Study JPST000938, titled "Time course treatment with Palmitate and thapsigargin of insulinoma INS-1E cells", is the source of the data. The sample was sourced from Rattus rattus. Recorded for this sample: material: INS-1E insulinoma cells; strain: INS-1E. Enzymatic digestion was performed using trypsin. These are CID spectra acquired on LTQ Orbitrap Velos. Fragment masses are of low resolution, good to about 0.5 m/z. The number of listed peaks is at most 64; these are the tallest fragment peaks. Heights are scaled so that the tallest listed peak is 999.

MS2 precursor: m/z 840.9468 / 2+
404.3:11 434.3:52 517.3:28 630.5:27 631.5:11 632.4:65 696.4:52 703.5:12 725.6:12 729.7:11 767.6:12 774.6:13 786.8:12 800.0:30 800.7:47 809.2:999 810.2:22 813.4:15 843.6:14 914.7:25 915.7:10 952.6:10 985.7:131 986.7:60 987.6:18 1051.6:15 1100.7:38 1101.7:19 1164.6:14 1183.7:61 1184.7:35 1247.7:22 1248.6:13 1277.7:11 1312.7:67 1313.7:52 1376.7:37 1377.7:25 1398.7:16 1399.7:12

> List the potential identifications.
(itraq8)-EM(ox)DAANVLLQTR
Probability correct: 0.99
Also possible: n/a

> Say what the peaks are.
y9 985.7; y9 isotope 986.7; b3 696.4; b1 434.3; y10 1100.7; y4 517.3; y5 630.5; y8 914.7; y11 1247.7; y10 isotope 1101.7; b7 1051.6; y11 isotope 1248.6; y5 isotope 631.5; y3 404.3; y8 isotope 915.7

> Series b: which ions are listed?
b1, b3 and b7.

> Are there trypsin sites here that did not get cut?
The peptide contains none.

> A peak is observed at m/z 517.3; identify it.
The identity of the m/z 517.3 peak is y4: the last 4 residues (LQTR), charge 1+.